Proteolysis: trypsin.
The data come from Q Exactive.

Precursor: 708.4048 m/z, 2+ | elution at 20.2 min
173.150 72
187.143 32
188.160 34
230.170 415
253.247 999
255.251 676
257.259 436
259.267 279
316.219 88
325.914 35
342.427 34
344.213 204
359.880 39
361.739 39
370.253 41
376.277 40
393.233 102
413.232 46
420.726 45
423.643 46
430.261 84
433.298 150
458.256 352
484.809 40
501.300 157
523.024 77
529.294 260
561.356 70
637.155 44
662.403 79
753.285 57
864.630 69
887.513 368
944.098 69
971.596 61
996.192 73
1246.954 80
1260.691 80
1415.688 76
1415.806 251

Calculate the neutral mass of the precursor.
The value is 1414.795 Da, the product of (m/z − 1.00728) and 2.

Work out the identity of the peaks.
230.170 = tag ion, 887.513 = y6, 458.256 = b2, 529.294 = b3, 1415.806 = precursor, 344.213 = b1, 501.300 = a3, 433.298 = y2, 316.219 = a1, 430.261 = a2, 662.403 = y4, 561.356 = y3, 376.277 = y1

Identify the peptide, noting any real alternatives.
(tmt)-NNAPQTQGK(tmt)
Estimated confidence: very strong

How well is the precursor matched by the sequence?
theoretical_mz=708.4040; error=+1.1 ppm.